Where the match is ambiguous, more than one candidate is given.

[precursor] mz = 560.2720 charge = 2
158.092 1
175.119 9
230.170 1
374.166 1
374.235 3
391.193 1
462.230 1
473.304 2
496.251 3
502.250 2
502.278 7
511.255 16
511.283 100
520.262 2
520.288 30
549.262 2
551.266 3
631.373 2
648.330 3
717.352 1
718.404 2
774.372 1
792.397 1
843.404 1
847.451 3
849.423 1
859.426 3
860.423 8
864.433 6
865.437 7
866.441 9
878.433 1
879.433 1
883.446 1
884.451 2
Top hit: [TMTpro]-S[Phospho]VSATDR (prob. 99%)
Modifications: a TMTpro tag on the N-terminus and phosphorylation on S1
Monoisotopic mass: 1118.5294 Da
Mass error: +0.1 ppm
Intensity explained: 54%
Residues whose order the peaks leave open: T5-D6
Peak assignments:
158.092 → y1-NH3+
175.119 → y1+
374.166 → y3-NH3+
391.193 → y3+
462.230 → y4+
473.304 → b2-H3PO4+
511.283 → precursor-H3PO4++
549.262 → y5+
551.266 → precursor-H2O++
631.373 → b4-H3PO4+
648.330 → y6+
847.451 → b6-H3PO4+

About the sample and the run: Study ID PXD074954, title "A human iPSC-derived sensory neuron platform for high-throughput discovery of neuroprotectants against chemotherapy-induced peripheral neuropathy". The sample analysed here came from Homo sapiens. Sample details: run type: fraction series; extract: Fe-NTA phosphopeptide enrichment; fraction: 7. Cleaved with trypsin. Which instrument and fragmentation? Orbitrap Ascend and HCD.